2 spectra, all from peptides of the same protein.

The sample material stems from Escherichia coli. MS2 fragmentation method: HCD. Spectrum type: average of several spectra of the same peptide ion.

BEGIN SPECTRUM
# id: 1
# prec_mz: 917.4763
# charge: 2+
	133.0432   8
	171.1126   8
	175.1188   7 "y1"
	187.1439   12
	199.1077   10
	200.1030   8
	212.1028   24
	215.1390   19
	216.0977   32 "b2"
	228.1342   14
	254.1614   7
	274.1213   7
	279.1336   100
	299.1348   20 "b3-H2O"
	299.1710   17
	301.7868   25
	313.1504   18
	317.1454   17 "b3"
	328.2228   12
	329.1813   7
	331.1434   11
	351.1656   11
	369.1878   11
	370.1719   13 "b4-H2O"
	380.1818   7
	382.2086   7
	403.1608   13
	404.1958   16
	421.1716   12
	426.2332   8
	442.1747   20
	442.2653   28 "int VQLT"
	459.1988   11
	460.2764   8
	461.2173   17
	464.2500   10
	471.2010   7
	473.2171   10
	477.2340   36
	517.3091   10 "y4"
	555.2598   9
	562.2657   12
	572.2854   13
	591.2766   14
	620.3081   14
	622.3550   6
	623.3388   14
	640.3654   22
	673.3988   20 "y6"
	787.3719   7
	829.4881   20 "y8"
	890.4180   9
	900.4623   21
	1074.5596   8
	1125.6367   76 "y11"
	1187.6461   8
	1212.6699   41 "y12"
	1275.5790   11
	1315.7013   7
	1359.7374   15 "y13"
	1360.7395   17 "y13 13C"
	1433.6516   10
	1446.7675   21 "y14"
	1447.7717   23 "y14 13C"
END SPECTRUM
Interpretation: TNTASFSPAQGVGVQLTR - 0.99

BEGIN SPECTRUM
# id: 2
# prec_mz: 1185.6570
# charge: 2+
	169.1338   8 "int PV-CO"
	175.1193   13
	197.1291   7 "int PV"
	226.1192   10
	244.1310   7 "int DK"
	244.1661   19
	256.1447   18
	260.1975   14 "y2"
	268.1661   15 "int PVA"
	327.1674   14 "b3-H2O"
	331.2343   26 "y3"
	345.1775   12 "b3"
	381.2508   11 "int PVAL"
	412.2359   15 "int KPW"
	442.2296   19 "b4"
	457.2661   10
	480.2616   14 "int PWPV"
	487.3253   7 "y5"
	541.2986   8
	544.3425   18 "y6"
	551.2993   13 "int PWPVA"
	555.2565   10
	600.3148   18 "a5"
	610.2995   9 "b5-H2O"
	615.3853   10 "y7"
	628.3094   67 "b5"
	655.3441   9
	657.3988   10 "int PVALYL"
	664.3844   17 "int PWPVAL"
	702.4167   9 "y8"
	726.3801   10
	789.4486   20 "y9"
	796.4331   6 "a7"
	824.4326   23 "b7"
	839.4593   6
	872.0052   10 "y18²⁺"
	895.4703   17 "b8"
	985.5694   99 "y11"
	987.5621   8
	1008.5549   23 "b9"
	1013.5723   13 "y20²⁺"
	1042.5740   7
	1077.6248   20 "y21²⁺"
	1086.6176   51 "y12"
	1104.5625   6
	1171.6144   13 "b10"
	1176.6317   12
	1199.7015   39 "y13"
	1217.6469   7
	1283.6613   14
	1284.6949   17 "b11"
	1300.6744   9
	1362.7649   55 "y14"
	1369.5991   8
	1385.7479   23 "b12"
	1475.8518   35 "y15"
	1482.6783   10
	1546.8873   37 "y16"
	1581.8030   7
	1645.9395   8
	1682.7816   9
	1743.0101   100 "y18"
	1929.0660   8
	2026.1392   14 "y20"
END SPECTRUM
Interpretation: TDKPWPVALYLTPVSSAGGVAIK - 0.99

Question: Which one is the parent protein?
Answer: Type 1 fimbrin D-mannose specific adhesin (fimH, P08191).

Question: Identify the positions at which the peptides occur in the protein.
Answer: TDKPWPVALYLTPVSSAGGVAIK (120-142), TNTASFSPAQGVGVQLTR (231-248).

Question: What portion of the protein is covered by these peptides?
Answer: Coverage 14% (41/300 residues).